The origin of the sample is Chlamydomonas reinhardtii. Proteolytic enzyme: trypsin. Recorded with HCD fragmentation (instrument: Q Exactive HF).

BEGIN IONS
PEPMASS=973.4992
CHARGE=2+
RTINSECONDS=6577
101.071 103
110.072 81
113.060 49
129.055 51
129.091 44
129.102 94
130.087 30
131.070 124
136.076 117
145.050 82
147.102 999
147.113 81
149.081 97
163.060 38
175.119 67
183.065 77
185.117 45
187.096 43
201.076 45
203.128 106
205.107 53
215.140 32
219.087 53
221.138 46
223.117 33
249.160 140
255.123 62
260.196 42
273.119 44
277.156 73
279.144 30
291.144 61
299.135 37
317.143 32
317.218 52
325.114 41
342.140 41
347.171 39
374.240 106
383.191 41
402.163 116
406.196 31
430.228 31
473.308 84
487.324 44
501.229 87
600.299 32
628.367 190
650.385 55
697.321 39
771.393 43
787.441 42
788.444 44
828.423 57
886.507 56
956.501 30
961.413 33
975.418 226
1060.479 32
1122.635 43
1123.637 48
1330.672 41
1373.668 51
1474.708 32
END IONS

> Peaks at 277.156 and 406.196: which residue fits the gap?
Measured gap 129.040 versus residue mass 129.043: a match to glutamate (E).

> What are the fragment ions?
110.072 → imm H
129.102 → y1-H2O
130.087 → y1-NH3
136.076 → imm Y
147.113 → y1
249.160 → a2
260.196 → y2
277.156 → b2
317.218 → y3
406.196 → b3
487.324 → y5
650.385 → y6
787.441 → y7
886.507 → y8
961.413 → b8
1060.479 → b9
1122.635 → y10
1123.637 → y10 M+1

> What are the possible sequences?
{"YLESEAMHVVHYGLGLK": "almost certain, 99%"}